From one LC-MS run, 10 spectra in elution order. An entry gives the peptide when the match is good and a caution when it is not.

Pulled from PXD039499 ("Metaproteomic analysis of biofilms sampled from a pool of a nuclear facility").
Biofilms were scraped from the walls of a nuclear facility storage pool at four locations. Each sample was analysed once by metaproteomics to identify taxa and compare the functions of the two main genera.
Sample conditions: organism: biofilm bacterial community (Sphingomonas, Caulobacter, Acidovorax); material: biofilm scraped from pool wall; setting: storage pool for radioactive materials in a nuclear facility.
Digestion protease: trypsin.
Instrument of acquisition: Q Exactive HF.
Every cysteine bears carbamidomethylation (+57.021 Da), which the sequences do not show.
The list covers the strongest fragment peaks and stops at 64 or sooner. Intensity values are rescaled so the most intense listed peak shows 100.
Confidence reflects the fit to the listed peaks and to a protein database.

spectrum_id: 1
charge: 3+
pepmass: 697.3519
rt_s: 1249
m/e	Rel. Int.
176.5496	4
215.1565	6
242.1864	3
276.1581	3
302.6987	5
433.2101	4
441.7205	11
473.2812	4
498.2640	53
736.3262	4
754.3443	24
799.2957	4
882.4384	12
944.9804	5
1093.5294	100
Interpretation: DPKNNLEALEDFEKAAGAR with an M+2 precursor [uncertain, 55%]
Interpreted peaks: [(1093.5294, "y10"), (882.4384, "b8"), (441.7205, "b8^2"), (498.2640, "b9^2"), (433.2101, "b8-NH3^2")]

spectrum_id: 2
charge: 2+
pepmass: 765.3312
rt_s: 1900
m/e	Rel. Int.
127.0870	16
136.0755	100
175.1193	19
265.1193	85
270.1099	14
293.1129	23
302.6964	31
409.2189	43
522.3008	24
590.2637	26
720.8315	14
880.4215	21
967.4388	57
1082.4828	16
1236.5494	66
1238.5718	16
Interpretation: YEGPDSDNELAYR with an M+1 precursor [secure, 99%]
Residues whose order the peaks leave open: Y1-E2, D7-E9, A11-Y12
Interpreted peaks: [(175.1193, "y1"), (409.2189, "y3"), (522.3008, "y4"), (880.4215, "y7"), (967.4388, "y8"), (1082.4828, "y9"), (590.2637, "y10^2"), (1236.5494, "y11"), (293.1129, "b2"), (265.1193, "a2"), (270.1099, "internal GPD"), (136.0755, "immonium Y")]

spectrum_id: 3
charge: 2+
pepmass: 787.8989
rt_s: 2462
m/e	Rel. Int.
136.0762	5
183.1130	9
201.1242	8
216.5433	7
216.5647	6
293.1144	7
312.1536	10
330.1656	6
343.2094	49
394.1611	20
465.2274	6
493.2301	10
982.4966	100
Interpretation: VTEYVPQDIADPAR with an M+1 precursor [probable, 90%]
Residues whose order the peaks leave open: V1-T2, P6-D11, P12-R14
Interpreted peaks: [(343.2094, "y3"), (982.4966, "y9"), (201.1242, "b2"), (330.1656, "b3"), (493.2301, "b4"), (183.1130, "b2-H2O"), (312.1536, "b3-H2O"), (293.1144, "internal EY"), (394.1611, "internal TEY"), (136.0762, "immonium Y")]

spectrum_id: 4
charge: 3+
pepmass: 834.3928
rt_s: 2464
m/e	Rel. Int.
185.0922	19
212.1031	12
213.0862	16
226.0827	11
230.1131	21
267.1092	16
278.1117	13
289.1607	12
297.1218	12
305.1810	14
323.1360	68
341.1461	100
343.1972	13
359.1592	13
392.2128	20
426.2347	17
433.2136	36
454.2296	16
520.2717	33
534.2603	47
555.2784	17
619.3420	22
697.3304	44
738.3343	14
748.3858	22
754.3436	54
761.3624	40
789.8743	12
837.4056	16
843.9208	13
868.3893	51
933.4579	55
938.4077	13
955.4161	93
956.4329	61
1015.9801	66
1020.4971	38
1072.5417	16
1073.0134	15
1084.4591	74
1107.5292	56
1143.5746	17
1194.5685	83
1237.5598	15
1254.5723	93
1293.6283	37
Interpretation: YNQNTTVTGPGLGLESNGYTGSNR with an M+1 precursor [uncertain, 55%]; or YNQN[+0.9840]TTVTGPGLGLESNGYTGSNR [outside chance, 30%]; or YNQ[+0.9840]NTTVTGPGLGLESNGYTGSNR [outside chance, 5%]
The 1 Da shift has two readings: isotope or deamidation.
Interpreted peaks, assuming the first: [(289.1607, "y2"), (433.2136, "y4"), (534.2603, "y5"), (754.3436, "y7"), (868.3893, "y8"), (955.4161, "y9"), (1084.4591, "y10"), (1254.5723, "y12"), (761.3624, "y15^2"), (789.8743, "y16^2"), (278.1117, "b2"), (212.1031, "internal GPG")]

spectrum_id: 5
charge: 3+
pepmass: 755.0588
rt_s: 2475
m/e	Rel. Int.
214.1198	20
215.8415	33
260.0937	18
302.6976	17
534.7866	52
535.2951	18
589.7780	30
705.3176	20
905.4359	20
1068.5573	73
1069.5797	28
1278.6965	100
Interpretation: VGGAAYEAAGHPLPPETLEVAGR with an M+1 precursor [uncertain, 60%]
Interpreted peaks: [(1068.5573, "y10"), (534.7866, "y10^2"), (1278.6965, "y12"), (214.1198, "b3")]

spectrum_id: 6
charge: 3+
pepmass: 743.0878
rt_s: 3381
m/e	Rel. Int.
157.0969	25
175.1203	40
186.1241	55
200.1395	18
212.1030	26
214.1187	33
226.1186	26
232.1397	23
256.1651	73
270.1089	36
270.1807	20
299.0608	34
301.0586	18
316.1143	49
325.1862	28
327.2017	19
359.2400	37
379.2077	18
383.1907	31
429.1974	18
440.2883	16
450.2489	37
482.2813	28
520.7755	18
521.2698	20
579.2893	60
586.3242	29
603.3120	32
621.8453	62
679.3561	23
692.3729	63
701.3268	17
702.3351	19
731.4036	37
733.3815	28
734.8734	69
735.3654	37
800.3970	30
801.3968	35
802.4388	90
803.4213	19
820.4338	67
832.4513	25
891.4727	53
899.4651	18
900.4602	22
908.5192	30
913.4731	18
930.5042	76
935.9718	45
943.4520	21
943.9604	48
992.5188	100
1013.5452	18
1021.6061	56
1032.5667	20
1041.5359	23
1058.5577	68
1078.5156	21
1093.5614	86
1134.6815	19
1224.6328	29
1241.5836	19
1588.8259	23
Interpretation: no peptide assigned

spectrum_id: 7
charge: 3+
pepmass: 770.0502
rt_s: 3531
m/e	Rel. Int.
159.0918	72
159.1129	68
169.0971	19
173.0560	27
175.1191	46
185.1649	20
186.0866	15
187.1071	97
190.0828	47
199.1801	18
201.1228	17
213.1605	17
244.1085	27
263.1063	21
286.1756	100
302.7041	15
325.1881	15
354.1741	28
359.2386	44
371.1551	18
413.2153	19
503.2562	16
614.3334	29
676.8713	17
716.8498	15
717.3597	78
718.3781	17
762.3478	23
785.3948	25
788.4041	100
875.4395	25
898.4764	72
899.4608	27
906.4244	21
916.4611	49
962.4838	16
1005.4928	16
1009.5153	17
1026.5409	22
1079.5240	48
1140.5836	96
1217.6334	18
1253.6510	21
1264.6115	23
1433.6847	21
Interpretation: WGVFSGQIPAGQYQAGWDALR with an M+1 precursor [secure, 99%]
Residues whose order the peaks leave open: W1-G2, V3-Q7, P9-A10, G11-Q12, G16-D18, A19-L20
Interpreted peaks: [(175.1191, "y1"), (359.2386, "y3"), (717.3597, "y6"), (788.4041, "y7"), (916.4611, "y8"), (1079.5240, "y9"), (1264.6115, "y11"), (716.8498, "y13^2"), (244.1085, "b2"), (762.3478, "b7"), (875.4395, "b8"), (354.1741, "internal PAGQ"), (159.0918, "immonium W")]

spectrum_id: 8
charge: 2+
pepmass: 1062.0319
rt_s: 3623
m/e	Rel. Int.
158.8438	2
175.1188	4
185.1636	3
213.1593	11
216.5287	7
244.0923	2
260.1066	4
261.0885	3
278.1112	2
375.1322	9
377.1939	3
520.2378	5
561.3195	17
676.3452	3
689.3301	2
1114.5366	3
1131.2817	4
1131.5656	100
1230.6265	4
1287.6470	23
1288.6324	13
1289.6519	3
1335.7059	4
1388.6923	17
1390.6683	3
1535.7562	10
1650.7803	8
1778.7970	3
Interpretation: VLMQDFTGVPCVVDLAAMR with an M+1 precursor [secure, 99%]
Residues whose order the peaks leave open: V1-L2, M3-Q4, P10-V13, L15-A16, A17-M18
Interpreted peaks: [(175.1188, "y1"), (377.1939, "y3"), (561.3195, "y5"), (676.3452, "y6"), (1131.5656, "y10"), (1230.6265, "y11"), (1287.6470, "y12"), (1388.6923, "y13"), (1535.7562, "y14"), (1650.7803, "y15"), (213.1593, "b2"), (1114.5366, "y10-NH3"), (185.1636, "a2"), (244.0923, "internal QD"), (260.1066, "internal MQ"), (375.1322, "internal MQD")]

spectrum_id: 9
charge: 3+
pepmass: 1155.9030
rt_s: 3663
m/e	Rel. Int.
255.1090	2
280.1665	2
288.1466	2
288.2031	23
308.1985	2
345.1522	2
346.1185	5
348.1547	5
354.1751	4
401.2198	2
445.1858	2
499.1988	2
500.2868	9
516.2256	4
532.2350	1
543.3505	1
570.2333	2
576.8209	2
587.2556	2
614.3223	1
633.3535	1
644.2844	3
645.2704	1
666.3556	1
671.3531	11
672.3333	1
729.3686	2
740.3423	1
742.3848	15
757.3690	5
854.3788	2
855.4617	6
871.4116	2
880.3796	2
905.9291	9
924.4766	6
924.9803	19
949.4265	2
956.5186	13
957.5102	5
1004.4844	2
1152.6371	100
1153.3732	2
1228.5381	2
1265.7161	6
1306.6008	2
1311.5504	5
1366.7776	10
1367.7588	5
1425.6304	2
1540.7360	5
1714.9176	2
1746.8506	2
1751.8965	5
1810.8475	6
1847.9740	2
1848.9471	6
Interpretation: ANCVAAGINPATFDSNFSNFTIPVTIAGNPDLR with an M+1 precursor [probable, 95%]
Residues whose order the peaks leave open: A1-C3, P10-F17, S18-F20, P23-V24, P30-D31, L32-R33
Interpreted peaks: [(288.2031, "y2"), (500.2868, "y4"), (614.3223, "y5"), (671.3531, "y6"), (742.3848, "y7"), (855.4617, "y8"), (956.5186, "y9"), (1152.6371, "y11"), (576.8209, "y11^2"), (1265.7161, "y12"), (633.3535, "y12^2"), (1366.7776, "y13"), (1714.9176, "y16"), (346.1185, "b3"), (445.1858, "b4"), (516.2256, "b5"), (587.2556, "b6"), (644.2844, "b7"), (757.3690, "b8"), (871.4116, "b9"), (499.1988, "b5-NH3"), (570.2333, "b6-NH3"), (740.3423, "b8-NH3"), (854.3788, "b9-NH3"), (729.3686, "a8")]

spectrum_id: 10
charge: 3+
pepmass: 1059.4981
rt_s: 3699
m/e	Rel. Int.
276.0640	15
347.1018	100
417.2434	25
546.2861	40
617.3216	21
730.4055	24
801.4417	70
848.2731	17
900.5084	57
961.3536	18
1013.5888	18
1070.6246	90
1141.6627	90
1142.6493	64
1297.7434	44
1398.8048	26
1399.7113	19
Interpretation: CDAVDGDDICNGALDNATGVAGLVALAEAQAK with an M+2 precursor [favoured, 80%]; or CDAVDGDDICN[+0.9840]GALDNATGVAGLVALAEAQAK with an M+1 precursor [outside chance, 5%]
The 1 Da shift has two readings: isotope or deamidation.
Interpreted peaks, assuming the first: [(417.2434, "y4"), (546.2861, "y5"), (617.3216, "y6"), (730.4055, "y7"), (801.4417, "y8"), (900.5084, "y9"), (1013.5888, "y10"), (1070.6246, "y11"), (1141.6627, "y12"), (1297.7434, "y14"), (1398.8048, "y15"), (276.0640, "b2"), (347.1018, "b3"), (848.2731, "b8"), (961.3536, "b9")]